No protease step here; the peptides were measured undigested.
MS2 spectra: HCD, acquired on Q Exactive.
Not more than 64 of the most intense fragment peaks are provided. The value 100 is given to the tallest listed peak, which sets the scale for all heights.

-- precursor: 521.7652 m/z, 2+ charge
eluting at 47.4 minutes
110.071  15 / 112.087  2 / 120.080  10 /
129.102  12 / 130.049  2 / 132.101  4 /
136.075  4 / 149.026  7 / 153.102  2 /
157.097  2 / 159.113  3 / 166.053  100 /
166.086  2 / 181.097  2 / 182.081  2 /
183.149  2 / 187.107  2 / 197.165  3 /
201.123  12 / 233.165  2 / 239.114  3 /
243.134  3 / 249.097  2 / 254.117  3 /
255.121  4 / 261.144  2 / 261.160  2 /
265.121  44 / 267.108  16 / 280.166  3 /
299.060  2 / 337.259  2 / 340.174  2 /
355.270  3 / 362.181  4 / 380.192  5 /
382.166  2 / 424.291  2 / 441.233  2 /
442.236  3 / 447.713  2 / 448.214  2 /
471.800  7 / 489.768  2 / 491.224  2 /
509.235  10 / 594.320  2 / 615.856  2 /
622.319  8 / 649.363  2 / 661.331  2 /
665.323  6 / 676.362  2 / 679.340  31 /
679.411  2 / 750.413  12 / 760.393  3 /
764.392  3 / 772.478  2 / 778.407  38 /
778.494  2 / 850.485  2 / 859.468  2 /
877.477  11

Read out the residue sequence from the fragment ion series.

The precursor ion at m/z 521.7652 carries charge 2+, so its neutral mass is 1041.516 Da.

The b series is read from the N-terminus and starts from a proton (1.007):
b2 267.108: +266.101 = maybe E + H; order not shown
b3 380.192: +113.084 = L/I
b4 509.235: +129.043 = E
b5 622.319: +113.084 = L/I
b6 679.340: +57.021 = G
b7 778.407: +99.067 = V
b8 877.477: +99.070 = V
Subtract the last b ion from the whole peptide (MH+, less water): 147.04 = M(+15.99)

That gives <gap 266.101>LELGVVM[+15.9949]; these steps do not settle the rest. Mass does not tell L from I, so L stands for either.

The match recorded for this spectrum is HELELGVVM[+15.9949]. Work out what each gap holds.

HE weighs 266.102, for the gap of 266.101.
The peptide's calculated mass is 1041.516 Da.

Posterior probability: 0.99
What each peak is:
  166.053 y1+
  265.121 y2+
  778.407 b7+
  679.340 b6+
  267.108 b2+
  110.071 immonium H
  129.102 internal-GV-CO
  201.123 y2-CH4SO+
  750.413 a7+
  877.477 b8+
  509.235 b4+
  622.319 b5+
  380.192 b3+
  362.181 b3-H2O+
  255.121 b4++
  760.393 b7-H2O+
  243.134 internal-EL
  239.114 a2+
  489.768 parent-CH4SO++
  249.097 b2-H2O+
  661.331 b6-H2O+
  859.468 b8-H2O+
  491.224 b4-H2O+
  340.174 b6++
  594.320 a5+
  157.097 internal-GV